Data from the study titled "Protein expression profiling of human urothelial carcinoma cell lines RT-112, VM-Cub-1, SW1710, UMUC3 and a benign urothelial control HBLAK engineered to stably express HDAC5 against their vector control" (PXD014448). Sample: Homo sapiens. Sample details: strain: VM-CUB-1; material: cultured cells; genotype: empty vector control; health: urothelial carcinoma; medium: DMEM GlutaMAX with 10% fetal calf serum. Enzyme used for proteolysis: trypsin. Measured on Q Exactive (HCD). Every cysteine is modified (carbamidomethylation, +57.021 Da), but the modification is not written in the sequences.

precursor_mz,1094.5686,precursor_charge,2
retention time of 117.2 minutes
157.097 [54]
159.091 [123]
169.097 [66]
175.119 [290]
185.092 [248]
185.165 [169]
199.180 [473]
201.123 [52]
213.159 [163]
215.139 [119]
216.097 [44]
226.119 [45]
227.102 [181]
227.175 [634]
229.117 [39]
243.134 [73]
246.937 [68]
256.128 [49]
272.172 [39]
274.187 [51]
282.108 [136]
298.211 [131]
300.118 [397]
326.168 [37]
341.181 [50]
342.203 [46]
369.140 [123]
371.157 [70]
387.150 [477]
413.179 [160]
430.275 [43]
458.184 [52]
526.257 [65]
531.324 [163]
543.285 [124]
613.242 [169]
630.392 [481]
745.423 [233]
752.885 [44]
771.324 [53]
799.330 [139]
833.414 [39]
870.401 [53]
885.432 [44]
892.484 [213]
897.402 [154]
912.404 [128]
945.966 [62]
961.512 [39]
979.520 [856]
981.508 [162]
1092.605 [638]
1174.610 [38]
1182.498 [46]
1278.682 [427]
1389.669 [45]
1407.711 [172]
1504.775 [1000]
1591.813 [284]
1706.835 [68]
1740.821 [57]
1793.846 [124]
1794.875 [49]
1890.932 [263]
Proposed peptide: LLAPSDSPEWLSFDVTGVVR
Match probability: 99%
PTMs: none | Matched intensity: 80% | Organism: Homo sapiens | Stretches of unproven order: G17-V18
Peak annotations: y13 1504.775, y9 979.520, y10 1092.605, b2 227.175, y6 630.392, internal-PSDS 387.150, a2 199.180, y11 1278.682, internal-PSD 300.118, y1 175.119, y14 1591.813, y17 1890.932, internal-PS 185.092, y7 745.423, y8 892.484, internal-PE 227.102, y12 1407.711, internal-PSDSPE 613.242, y5 531.324, internal-PEW 413.179, internal-PSD-H2O 282.108, b3 298.211, y16 1793.846, imm(W) 159.091, internal-APSD 371.157, y15 1706.835, internal-AP 169.097, y17^2+ 945.966, internal-GV 157.097, internal-LS 201.123, y2 274.187, internal-APS 256.128, y13^2+ 752.885, y4 430.275, y9-H2O 961.512